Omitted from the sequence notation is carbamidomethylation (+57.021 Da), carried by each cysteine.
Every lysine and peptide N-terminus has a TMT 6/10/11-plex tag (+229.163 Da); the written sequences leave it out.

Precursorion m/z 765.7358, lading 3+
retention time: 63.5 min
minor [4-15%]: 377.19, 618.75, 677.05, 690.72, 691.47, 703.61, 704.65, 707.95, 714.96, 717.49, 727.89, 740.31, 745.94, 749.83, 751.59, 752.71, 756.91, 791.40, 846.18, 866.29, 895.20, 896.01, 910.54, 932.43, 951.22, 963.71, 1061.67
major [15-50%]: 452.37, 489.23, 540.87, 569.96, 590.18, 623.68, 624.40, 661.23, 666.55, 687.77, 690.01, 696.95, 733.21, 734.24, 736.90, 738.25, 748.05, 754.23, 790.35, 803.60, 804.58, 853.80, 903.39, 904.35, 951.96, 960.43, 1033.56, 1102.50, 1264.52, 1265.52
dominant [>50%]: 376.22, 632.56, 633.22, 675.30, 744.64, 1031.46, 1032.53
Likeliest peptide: FEVQGLQPN(+0.98)GEEM(+15.99)TLK [strong, 85%] / FEVQGLQP(+15.99)N(+0.98)GEEMTLK [very weak, 5%]
The doubt is over which residue is modified.
Modified residues: deamidation on N9 and oxidation on M13 | Theoretical neutral mass: 2294.1870 Da | Precursor mass error: -0.6 ppm | Backbone bonds with an ion: 8 of 15 | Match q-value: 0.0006 | Source protein: Ubiquitin-like modifier-activating enzyme 1 (UBA1, A0A0B8RZ10) | Location: 958-973 | Organism: Sus scrofa | Observed mass: 2294.186 Da
Fragment ions, assuming the first: 376.22 -> y1, 489.23 -> y2, 590.18 -> y3, 633.22 -> y9(2+), 696.95 -> y10(2+), 790.35 -> b5, 791.40 -> b5+i, 846.18 -> y13(2+), 853.80 -> b13(2+), 866.29 -> y5, 903.39 -> b6, 960.43 -> b15(2+) or y15(2+), 1031.46 -> b7, 1032.53 -> b7+i, 1264.52 -> y9, 1265.52 -> y9+i

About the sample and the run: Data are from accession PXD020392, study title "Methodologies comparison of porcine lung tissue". The sample was sourced from Sus scrofa domesticus. Recorded for this sample: material: lung tissue; tmt mix: control and hydrogen sulfide inhalation lung samples; fraction: fraction 4. Proteins were digested with trypsin. Peptides were fragmented with CID and the spectra were recorded on Orbitrap Fusion Lumos. Fragment tolerance: 0.5 m/z.